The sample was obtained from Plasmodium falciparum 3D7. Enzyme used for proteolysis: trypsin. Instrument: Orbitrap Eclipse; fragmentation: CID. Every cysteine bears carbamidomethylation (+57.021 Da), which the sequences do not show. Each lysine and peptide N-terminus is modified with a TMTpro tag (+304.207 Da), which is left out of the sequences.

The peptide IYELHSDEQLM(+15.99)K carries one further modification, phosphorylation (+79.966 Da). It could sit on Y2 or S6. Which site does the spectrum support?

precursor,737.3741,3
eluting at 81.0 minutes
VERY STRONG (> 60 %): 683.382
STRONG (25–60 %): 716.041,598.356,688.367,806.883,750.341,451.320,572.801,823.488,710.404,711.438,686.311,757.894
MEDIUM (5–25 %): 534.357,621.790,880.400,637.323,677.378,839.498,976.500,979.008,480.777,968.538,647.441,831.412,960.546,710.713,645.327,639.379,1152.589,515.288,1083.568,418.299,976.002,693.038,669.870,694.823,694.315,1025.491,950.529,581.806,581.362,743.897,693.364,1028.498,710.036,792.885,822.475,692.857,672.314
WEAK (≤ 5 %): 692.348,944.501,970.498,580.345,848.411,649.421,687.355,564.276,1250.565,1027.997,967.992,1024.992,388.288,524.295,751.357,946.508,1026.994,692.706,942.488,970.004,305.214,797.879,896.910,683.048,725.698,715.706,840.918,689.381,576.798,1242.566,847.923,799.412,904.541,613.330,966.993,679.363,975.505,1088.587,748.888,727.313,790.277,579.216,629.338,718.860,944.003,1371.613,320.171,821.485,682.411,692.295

Localization to S6 is in line with b5++ at 480.777, b3+ at 710.404 and b4+ at 823.488; localization to Y2 is not. It sits on S6: IYELHS(+79.97)DEQLM(+15.99)K.

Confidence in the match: almost certain, 99%
Identified fragments: precursor-CH4SO+++ 716.041; y2+ 598.356; b10++ 806.883; b9++ 750.341; y1+ 451.320; b7-H3PO4++ 572.801; b4+ 823.488; b3+ 710.404; y3+ 711.438; b8++ 686.311; b10-H3PO4++ 757.894; y2-CH4SO+ 534.357; b7++ 621.790; b11++ 880.400; b8-H3PO4++ 637.323; y4+ 839.498; b5++ 480.777; y5+ 968.538; y3-CH4SO+ 647.441; b11-H3PO4++ 831.412; b5+ 960.546; y8-H3PO4++ 645.327; y7-H3PO4+ 1152.589; b6-H3PO4++ 515.288; y6+ 1083.568; b1+ 418.299; y8++ 13C 694.823; y8++ 694.315; y5-H2O+ 950.529; b2+ 581.362; y4-NH3+ 822.475; y2-H2O+ 580.345; b6++ 564.276; y7+ 1250.565; whole tag 305.214; b10-H2O++ 797.879; y11++ 896.910; y7-H3PO4++ 576.798; b7+ 1242.566; y11-H3PO4++ 847.923; y5-CH4SO+ 904.541; b8+ 1371.613; y4-H2O+ 821.485; a3+ 682.411